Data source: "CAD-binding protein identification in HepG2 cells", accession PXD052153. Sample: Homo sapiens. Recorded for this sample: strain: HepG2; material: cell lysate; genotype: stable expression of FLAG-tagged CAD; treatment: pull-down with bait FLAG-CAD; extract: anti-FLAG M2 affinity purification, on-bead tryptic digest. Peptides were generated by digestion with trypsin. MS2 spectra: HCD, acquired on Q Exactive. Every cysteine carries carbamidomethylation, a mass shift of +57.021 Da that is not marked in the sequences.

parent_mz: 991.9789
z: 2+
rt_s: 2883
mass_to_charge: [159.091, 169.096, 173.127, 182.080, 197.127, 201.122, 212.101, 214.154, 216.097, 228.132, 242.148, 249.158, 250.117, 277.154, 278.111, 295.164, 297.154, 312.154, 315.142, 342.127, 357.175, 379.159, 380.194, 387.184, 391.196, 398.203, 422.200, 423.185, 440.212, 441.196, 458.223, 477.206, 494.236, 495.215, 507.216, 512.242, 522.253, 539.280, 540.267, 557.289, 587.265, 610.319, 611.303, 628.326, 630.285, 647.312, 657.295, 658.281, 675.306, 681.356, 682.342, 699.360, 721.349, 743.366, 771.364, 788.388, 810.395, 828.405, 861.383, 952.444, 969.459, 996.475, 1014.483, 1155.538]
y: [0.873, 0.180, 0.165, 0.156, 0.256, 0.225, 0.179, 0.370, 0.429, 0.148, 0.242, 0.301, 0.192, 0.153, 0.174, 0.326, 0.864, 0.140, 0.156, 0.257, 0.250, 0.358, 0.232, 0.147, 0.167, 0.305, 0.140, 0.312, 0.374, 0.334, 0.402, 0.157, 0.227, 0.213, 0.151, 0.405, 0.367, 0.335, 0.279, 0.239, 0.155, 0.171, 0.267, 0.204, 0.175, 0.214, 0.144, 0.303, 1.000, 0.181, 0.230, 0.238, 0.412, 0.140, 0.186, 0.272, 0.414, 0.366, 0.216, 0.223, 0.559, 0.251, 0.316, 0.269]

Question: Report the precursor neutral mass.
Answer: Evaluating 2 × (m/z − 1.00728) gives 1981.943 Da.

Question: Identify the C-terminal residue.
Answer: Tyrosine, i.e. Y.

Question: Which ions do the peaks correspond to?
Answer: {"y1+": 182.08, "y2+": 295.16, "y8+": 969.46, "y9+": 1155.54, "b2+": 242.15, "b3+": 357.18, "b4+": 458.22, "b5+": 557.29, "b6+": 628.33, "b7+": 699.36, "b8+": 828.41, "b9+": 1014.48, "y2-H2O+": 277.15, "b4-H2O+": 440.21, "b4-NH3+": 441.20, "b5-H2O+": 539.28, "b5-NH3+": 540.27, "b6-H2O+": 610.32, "b6-NH3+": 611.30, "b7-H2O+": 681.36, "b7-NH3+": 682.34, "b8-H2O+": 810.40, "b9-H2O+": 996.48, "a2+": 214.15, "int PA": 169.10, "int TV-CO": 173.13, "int TV": 201.12, "int TN": 216.10, "int NY-CO": 250.12, "int NY": 278.11, "int PAQ": 297.15, "int TNY": 379.16, "int DTVA": 387.18, "int NYL": 391.20, "int PAQT": 398.20, "int QTNY": 507.22, "int PAQTN": 512.24, "int PAQTNY": 675.31, "W immonium": 159.09}

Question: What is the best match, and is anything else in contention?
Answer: QIDTVAAEWPAQTNYLY
Estimated confidence: highly likely

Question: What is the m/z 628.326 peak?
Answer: At m/z 628.326 the ion is b6+, which denotes the first 6 residues (QIDTVA), charge 1+.

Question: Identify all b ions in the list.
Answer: b2, b3, b4, b5, b6, b7, b8 and b9.

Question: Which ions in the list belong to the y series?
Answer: y1, y2, y8 and y9.

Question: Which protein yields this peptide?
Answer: Multifunctional protein CAD (CAD, P27708), residues 902 to 918.